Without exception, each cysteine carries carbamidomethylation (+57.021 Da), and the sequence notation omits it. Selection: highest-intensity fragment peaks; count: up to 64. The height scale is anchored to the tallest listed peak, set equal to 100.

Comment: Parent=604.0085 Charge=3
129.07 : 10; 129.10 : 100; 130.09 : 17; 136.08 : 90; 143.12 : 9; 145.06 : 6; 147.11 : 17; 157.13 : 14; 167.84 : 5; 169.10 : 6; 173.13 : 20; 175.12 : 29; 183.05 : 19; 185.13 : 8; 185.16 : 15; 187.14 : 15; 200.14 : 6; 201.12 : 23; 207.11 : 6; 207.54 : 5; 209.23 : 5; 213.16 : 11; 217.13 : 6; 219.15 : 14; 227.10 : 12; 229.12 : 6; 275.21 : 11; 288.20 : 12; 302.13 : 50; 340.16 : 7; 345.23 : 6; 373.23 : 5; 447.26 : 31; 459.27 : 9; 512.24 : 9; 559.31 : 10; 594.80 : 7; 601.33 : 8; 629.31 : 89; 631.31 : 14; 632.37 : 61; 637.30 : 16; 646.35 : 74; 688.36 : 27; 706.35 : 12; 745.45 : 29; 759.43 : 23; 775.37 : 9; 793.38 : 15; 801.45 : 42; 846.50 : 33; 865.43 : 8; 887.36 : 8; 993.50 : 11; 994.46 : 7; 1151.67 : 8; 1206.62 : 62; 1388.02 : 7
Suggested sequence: SLKPFDLYTIGNSVKK (confident, 99%)
Calculated mass: 1809.0036 Da; Precursor mass error: +0.0 ppm; Share of listed intensity explained: 40%; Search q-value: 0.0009; Order not fixed by the main ion series: S1-L2, K3-D6, G11-V14
Fragment assignments: 129.10 [y1-H2O], 130.09 [y1-NH3], 136.08 [immonium Y], 147.11 [y1], 173.13 [a2], 201.12 [b2], 275.21 [y2], 373.23 [y7 2+], 632.37 [y6], 688.36 [b6], 745.45 [y7], 801.45 [b7], 846.50 [y8]

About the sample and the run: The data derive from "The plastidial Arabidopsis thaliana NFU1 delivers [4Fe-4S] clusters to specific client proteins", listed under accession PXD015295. Organism of origin: Arabidopsis thaliana. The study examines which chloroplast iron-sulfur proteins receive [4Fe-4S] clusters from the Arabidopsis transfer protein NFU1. The digest was prepared with trypsin. Spectra were acquired on Q Exactive. Peaks come from MaxQuant's processed lists, in which most multiply charged fragments are given as 1+.